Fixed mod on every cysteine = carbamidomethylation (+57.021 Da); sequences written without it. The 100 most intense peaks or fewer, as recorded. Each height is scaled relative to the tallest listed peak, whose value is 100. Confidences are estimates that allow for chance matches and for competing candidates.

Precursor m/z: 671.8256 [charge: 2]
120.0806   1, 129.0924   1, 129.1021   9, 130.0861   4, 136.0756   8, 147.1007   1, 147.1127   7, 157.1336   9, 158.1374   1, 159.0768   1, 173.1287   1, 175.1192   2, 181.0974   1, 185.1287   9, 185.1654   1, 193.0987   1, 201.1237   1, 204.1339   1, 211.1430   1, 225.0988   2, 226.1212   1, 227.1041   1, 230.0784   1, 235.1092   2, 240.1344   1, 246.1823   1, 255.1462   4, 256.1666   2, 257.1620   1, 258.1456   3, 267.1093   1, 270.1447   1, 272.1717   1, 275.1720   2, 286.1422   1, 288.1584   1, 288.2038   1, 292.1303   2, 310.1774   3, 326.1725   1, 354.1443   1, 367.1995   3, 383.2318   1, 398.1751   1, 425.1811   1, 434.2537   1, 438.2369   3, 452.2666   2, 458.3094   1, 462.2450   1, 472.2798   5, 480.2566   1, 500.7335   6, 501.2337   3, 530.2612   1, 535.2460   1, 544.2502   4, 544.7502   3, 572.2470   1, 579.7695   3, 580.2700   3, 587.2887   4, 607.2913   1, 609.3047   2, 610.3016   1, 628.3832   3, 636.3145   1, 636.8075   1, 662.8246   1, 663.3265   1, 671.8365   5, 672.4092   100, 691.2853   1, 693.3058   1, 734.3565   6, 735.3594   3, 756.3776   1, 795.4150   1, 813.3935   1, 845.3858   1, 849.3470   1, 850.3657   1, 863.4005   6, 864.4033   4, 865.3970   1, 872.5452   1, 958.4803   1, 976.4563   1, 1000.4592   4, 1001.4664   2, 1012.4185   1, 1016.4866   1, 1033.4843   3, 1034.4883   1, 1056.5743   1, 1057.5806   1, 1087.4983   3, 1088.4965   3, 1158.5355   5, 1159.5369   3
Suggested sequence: ALASHEFGYGYK - secure, 99%
PTMs: none
Chemical formula: C63H87N15O18
Calculated monoisotopic mass: 1341.6354 Da
Share of listed intensity explained: 47%
Precursor neutral mass: 1341.637 Da
Termini: one end was not made by the enzyme
Order not shown by the fragments: none
Fragment annotation: 120.0806 Imm-F, 129.1021 y(1)-H2O, 130.0861 y(1)-NH3, 136.0756 Imm-Y, 147.1127 y(1), 157.1336 a(2), 158.1374 a(2)+i, 159.0768 internal-AS, 185.1287 b(2), 225.0988 internal-SH, 256.1666 b(3), 267.1093 internal-HE, 310.1774 y(2), 354.1443 internal-SHE, 367.1995 y(3), 425.1811 internal-ASHE, 452.2666 a(5), 462.2450 b(5)-H2O, 480.2566 b(5), 500.7335 y(8)^2, 501.2337 y(8)^2+i, 530.2612 y(4), 535.2460 y(9)-H2O^2, 544.2502 y(9)^2, 544.7502 y(9)^2+i, 579.7695 y(10)^2, 580.2700 y(10)^2+i, 587.2887 y(5), 609.3047 b(6), 636.3145 y(11)^2, 662.8246 precursor-H2O^2, 663.3265 precursor-NH3^2, 734.3565 y(6), 735.3594 y(6)+i, 756.3776 b(7), 813.3935 b(8), 845.3858 y(7)-H2O, 863.4005 y(7), 864.4033 y(7)+i, 976.4563 b(9), 1000.4592 y(8), 1001.4664 y(8)+i, 1033.4843 b(10), 1034.4883 b(10)+i, 1087.4983 y(9), 1088.4965 y(9)+i, 1158.5355 y(10), 1159.5369 y(10)+i

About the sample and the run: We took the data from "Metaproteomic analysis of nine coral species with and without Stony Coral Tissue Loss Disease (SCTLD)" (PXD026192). Experimental condition: organism: Dichocoenia stokesii; material: coral nubbin (tissue with skeleton). Protein digestion was performed with trypsin. Instrument | Orbitrap Fusion Lumos.